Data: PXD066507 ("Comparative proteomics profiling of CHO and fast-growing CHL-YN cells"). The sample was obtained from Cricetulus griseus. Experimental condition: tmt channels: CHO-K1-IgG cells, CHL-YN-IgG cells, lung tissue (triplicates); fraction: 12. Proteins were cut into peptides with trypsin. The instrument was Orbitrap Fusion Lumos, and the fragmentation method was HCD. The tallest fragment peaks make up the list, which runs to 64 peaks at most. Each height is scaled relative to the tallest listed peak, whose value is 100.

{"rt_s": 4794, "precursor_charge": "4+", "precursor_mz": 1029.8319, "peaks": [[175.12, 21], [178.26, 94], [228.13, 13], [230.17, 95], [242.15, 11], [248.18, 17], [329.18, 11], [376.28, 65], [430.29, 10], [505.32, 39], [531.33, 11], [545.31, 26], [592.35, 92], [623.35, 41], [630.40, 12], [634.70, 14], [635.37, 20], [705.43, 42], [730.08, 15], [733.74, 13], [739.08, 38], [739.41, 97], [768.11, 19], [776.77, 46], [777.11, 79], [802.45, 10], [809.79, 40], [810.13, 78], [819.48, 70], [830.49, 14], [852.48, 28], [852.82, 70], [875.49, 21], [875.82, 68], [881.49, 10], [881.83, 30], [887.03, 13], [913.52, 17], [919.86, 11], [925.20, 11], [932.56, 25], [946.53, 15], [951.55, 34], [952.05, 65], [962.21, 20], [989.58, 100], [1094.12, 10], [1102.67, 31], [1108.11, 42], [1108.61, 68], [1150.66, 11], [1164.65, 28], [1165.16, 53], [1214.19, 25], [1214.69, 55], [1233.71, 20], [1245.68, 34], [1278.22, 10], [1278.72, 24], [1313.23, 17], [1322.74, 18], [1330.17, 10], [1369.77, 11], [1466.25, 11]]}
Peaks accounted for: int(VQ) (228.13); tag ion (230.17); int(LQ) (242.15); int(QSL) (329.18); y1+ (376.28); b2+ (430.29); y2+ (505.32); b3+ (545.31); y3+ (592.35); b7++ (623.35); b11+++ (634.70); y4+ (705.43); b14+++ (739.08); b14+++ isotope (739.41); b15+++ (776.77); b15+++ isotope (777.11); y5-NH3+ (802.45); b16+++ (809.79); b16+++ isotope (810.13); y5+ (819.48); b9++ (830.49); b17+++ (852.48); b17+++ isotope (852.82); b18+++ (881.49); b18+++ isotope (881.83); b10++ (887.03); y6+ (932.56); b11++ (951.55); b11++ isotope (952.05); y7+ (989.58); y8+ (1102.67); b14++ (1108.11); b14++ isotope (1108.61); b15++ (1164.65); b15++ isotope (1165.16); b16++ (1214.19); b16++ isotope (1214.69); y9+ (1233.71); b7+ (1245.68); b17++ (1278.22); b17++ isotope (1278.72); b18-NH3++ (1313.23); b19-NH3++ (1369.77)
Top candidate: (tmt)-SLDK(tmt)NNDGK(tmt)IEPSEIVQSLQMLGLNLSEK(tmt) (99%)
Elemental formula: C168[13C]16H311N41[15N]4O57S; Theoretical neutral mass: 4115.2959 Da; Precursor mass error: +0.6 ppm; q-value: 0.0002; Neutral mass: 4115.298 Da; Stretches of unproven order: S1-L2, K4-D7, G8-K9, P12-E14, L19-Q20